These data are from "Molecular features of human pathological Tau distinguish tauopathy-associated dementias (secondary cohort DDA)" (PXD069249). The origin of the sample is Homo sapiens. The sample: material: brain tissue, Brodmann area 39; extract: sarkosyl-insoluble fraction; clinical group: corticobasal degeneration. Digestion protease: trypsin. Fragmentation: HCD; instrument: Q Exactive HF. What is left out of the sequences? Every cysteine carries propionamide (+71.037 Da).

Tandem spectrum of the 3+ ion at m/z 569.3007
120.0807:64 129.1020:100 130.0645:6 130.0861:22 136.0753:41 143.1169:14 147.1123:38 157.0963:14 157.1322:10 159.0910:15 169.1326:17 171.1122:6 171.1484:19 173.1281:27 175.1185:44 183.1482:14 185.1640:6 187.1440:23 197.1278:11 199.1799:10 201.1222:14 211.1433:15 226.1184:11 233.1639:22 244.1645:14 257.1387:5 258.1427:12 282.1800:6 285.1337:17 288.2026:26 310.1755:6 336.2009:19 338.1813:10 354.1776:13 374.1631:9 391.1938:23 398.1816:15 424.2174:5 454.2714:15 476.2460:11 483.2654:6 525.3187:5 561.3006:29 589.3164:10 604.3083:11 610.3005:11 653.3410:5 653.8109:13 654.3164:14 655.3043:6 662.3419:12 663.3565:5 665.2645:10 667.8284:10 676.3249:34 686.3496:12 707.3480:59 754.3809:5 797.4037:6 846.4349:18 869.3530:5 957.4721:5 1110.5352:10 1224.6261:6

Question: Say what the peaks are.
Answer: 129.1020 is y1-18, 120.0807 is imm(F), 707.3480 is y5, 136.0753 is imm(Y), 147.1123 is y1, 130.0861 is y1-17, 336.2009 is b3, 171.1484 is a2, 159.0910 is imm(W), 398.1816 is internal PWN, 354.1776 is y5^2, 258.1427 is internal LGS, 610.3005 is y4, 1110.5352 is y9, 310.1755 is y2, 483.2654 is b4, 754.3809 is y12^2, 424.2174 is y3

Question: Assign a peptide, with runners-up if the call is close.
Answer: {"VVHFLGSMKPWNYK": "near certain"}

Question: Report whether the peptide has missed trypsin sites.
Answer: None present.